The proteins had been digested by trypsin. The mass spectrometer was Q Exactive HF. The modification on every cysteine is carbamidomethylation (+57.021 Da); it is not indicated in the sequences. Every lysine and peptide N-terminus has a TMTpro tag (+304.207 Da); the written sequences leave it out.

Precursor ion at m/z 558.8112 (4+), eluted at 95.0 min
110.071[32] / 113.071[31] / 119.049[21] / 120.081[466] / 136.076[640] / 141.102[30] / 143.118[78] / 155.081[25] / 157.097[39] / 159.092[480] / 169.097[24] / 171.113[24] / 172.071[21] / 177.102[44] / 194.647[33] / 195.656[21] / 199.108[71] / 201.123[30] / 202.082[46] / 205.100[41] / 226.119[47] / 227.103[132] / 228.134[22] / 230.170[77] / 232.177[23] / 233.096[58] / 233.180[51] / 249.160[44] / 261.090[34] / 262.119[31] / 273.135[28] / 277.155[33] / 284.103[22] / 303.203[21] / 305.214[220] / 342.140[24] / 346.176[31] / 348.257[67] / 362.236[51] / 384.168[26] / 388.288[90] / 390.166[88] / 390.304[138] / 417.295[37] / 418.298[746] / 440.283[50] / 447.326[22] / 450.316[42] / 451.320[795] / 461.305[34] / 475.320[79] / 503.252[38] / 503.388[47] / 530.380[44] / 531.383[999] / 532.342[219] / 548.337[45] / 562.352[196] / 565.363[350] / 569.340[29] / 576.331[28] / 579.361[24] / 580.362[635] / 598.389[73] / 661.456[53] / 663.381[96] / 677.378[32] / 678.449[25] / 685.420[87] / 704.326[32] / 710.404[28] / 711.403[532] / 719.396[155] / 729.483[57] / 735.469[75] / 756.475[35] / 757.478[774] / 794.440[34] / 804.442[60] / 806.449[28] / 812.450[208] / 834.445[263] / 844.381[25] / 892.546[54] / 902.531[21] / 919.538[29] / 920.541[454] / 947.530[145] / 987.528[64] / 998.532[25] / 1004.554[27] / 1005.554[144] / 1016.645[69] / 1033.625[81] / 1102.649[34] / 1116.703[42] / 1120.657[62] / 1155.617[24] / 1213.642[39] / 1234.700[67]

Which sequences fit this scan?
ILPEYLSNWTMEK
Estimated probability: 0.99
Runners-up: none close

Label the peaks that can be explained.
immonium Y 136.076 | immonium W 159.092 | internal-PE-CO 199.108 | internal-LS 201.123 | internal-SN 202.082 | internal-TM-CO 205.100 | internal-PE 227.103 | internal-TM 233.096 | internal-YL-CO 249.160 | internal-ME 261.090 | internal-YL 277.155 | cleaved tag 305.214 | internal-PEY 390.166 | a1 390.304 | b1 418.298 | y1 451.320 | internal-LPEY 503.252 | a2 503.388 | b2 531.383 | y2-H2O 562.352 | y2 580.362 | internal-PEYLSN 704.326 | y3 711.403 | a4 729.483 | b4 757.478 | y4-H2O 794.440 | y4 812.450 | a5 892.546 | b5-H2O 902.531 | b5 920.541 | y5 998.532 | b6 1033.625 | b7-H2O 1102.649 | b7 1120.657 | b8 1234.700